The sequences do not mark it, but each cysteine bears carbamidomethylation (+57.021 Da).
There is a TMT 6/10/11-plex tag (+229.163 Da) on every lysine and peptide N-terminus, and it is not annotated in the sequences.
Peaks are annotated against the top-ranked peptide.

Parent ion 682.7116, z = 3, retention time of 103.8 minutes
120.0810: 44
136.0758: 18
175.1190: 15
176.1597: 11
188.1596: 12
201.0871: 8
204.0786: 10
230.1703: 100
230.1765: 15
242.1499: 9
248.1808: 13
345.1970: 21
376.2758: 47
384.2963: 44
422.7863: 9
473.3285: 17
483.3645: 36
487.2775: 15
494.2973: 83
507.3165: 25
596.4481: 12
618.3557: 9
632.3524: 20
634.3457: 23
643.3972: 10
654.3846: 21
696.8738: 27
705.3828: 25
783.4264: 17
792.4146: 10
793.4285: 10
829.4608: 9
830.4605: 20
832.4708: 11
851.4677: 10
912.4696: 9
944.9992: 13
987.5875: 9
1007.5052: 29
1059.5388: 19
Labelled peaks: 376.2758 is y1 +K, 507.3165 is y2 +M, 654.3846 is y3 +F, 783.4264 is y4 +E, 912.4696 is y5 +E, 1059.5388 is y6 +F, 851.4677 is y10^2+, 345.1970 is b1 +D, 987.5875 is b5, 494.2973 is b5^2+, 632.3524 is b7^2+ +FE, 696.8738 is b8^2+ +E, 643.3972 is int(GKLD), 120.0810 is Imm-F, 230.1703 is cleaved tag
Peptide call: DGKLDFEEFMK
Confidence: high, 99%
Mods: only the fixed ones | Mass error: +0.9 ppm | Explained intensity: 54% | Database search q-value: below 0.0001 | Protein: Mitochondrial adenyl nucleotide antiporter SLC25A24 (SLC25A24, Q6NUK1) | Protein positions: 72-82 | Organism: Homo sapiens | Measured neutral mass: 2045.113 Da

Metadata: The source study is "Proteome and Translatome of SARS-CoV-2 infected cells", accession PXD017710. The sample was sourced from Homo sapiens. Sample details: run type: fraction series; material: cells; fraction: 4. Digestion of the proteins employed trypsin. Acquired on Q Exactive HF with HCD.